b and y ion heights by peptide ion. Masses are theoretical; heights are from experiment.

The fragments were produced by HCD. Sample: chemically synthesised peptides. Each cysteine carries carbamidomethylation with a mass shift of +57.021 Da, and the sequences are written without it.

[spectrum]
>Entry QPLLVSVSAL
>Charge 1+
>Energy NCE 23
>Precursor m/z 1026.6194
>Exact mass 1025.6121
Peak m/z;norm. int.;label
737.456;100;b7
895.525;92;b9
551.355;91;b5
824.488;46;b8
638.387;38;b6

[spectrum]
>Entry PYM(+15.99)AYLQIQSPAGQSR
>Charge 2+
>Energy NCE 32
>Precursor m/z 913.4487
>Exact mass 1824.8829
Peak m/z;norm. int.;label
1071.554;100;y10
1184.638;97;y11
408.159;77;b3
830.411;77;y8
943.496;73;y9
702.353;59;y7
479.196;56;b4
1347.702;55;y12
1418.739;54;y13
615.321;49;y6
261.123;41;b2
642.259;31;b5
883.402;18;b7
262.151;11;y2
755.343;11;b6
447.231;10;y4
175.119;7;y1
996.486;6;b8

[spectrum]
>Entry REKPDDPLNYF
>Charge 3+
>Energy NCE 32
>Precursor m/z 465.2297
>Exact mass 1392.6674
Peak m/z;norm. int.;label
166.086;100;y1
419.706;47;b7++
476.248;40;b8++
741.353;39;b6
533.270;31;b9++
371.180;27;b6++
329.150;15;y2
626.326;11;b5
286.151;7;b2
414.246;5;b3
614.801;5;b10++
951.489;5;b8
313.666;4;b5++
1065.532;4;b9

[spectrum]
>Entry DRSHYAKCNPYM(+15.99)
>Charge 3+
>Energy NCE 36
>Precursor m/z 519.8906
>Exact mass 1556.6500
Peak m/z;norm. int.;label
166.053;100;y1
566.751;51;b9++
496.226;50;b4
696.809;21;b11++
330.148;16;b5++
426.169;15;y3
615.278;14;b10++
329.117;13;y2
730.327;13;b6
248.617;12;b4++
365.667;10;b6++
659.290;10;b5
509.730;9;b8++
429.714;4;b7++
828.338;4;y6
359.167;3;b3
858.422;3;b7
899.375;3;y7
272.135;2;b2
1132.495;2;b9

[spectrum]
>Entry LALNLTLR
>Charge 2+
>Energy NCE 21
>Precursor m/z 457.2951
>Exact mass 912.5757
Peak m/z;norm. int.;label
729.462;100;y6
185.128;72;b2
616.378;64;y5
365.235;36;y6++
800.499;35;y7
389.251;29;y3
502.335;25;y4
298.213;13;b3
412.255;9;b4
400.753;6;y7++
175.119;5;y1
288.203;5;y2
525.340;4;b5

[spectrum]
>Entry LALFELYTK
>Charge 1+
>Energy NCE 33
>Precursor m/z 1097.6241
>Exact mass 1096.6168
Peak m/z;norm. int.;label
574.324;100;b5
524.308;71;y4
411.224;64;y3
298.213;63;b3
248.160;52;y2
185.128;39;b2
445.281;32;b4
800.419;32;y6
687.408;29;b6
653.350;23;y5
147.113;20;y1
913.503;18;y7

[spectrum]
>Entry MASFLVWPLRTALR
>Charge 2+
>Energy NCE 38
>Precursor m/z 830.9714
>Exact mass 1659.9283
Peak m/z;norm. int.;label
175.119;100;y1
290.117;40;b3
203.085;34;b2
826.526;22;y7
1458.858;20;y12
550.269;18;b5
1012.605;18;y8
506.806;17;y8++
437.185;16;b4
729.933;13;y12++
413.767;10;y7++
460.288;10;y4
1111.673;10;y9
765.451;8;y13++
612.882;7;y10++
1486.824;7;b13
649.338;6;b6
686.417;6;y11++
1224.758;6;y10
359.240;5;y3
729.473;5;y6
835.417;5;b7
932.470;5;b8
556.340;4;y9++

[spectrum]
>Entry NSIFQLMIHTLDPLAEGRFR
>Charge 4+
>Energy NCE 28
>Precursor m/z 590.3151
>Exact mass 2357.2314
Peak m/z;norm. int.;label
682.031;100;y17+++
590.322;60;y15+++
473.267;57;y8++
706.376;35;y12++
719.726;31;y18+++
884.980;24;y15++
202.082;23;b2
828.438;23;y14++
762.918;19;y13++
315.166;18;b3
637.846;17;y11++
633.009;16;y16+++
552.628;9;y14+++
945.526;9;y8
471.253;8;y12+++
748.737;7;y19+++
949.009;7;y16++
587.322;5;y10++
268.159;4;y4++
508.948;4;y13+++
530.780;3;y9++
664.353;3;y5
175.119;2;y1
462.235;2;b4
1022.543;2;y17++